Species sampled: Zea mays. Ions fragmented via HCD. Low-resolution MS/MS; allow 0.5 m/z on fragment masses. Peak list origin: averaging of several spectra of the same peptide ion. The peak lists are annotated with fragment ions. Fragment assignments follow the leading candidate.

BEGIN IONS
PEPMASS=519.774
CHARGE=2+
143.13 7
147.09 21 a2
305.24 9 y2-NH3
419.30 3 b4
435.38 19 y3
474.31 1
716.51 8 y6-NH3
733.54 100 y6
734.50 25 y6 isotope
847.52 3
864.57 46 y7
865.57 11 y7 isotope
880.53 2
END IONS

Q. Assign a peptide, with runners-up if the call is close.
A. SSMLNALFR
Confidence: almost certain, 99%

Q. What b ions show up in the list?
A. b4.